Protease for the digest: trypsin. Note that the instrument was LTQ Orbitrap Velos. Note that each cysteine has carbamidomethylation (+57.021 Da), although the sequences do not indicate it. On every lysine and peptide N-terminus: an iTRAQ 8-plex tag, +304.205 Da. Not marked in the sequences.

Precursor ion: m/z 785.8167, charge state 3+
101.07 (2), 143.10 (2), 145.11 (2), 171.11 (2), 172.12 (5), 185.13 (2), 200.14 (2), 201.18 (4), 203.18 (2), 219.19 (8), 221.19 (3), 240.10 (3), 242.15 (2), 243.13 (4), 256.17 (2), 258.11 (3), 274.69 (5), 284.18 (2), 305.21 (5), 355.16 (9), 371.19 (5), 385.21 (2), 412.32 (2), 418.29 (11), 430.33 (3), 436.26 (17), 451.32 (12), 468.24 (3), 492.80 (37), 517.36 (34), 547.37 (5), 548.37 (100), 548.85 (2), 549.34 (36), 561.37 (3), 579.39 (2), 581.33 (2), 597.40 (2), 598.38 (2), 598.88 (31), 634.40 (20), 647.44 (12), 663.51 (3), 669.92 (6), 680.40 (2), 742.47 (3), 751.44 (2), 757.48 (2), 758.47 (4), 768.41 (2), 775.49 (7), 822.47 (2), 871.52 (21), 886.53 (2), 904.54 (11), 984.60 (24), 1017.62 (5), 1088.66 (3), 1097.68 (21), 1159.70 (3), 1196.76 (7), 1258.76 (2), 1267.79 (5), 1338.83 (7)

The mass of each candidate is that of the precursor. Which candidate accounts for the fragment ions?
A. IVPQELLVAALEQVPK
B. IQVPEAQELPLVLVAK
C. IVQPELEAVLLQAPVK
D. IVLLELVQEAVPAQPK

Answer: A
Matched b and y ion counts: 19 for A, 4 for B, 7 for C and 5 for D.

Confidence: 99%
Fragment annotation:
  101.07 imm Q
  171.11 internal VA
  185.13 internal AL
  240.10 internal QE-H2O
  242.15 internal VAA
  243.13 internal EL
  256.17 internal AAL
  258.11 internal QE
  274.69 y2++
  305.21 whole tag
  355.16 internal PQE
  371.19 internal QEL
  385.21 internal AALE
  418.29 b1
  451.32 y1
  468.24 internal PQEL
  517.36 b2
  548.37 y2
  581.33 internal PQELL
  647.44 y3
  680.40 internal PQELLV
  742.47 b4
  757.48 y4-H2O
  758.47 y4-NH3
  775.49 y4
  871.52 b5
  886.53 y5-H2O
  904.54 y5
  984.60 b6
  1017.62 y6
  1088.66 y7
  1097.68 b7
  1159.70 y8
  1196.76 b8
  1258.76 y9
  1267.79 b9
  1338.83 b10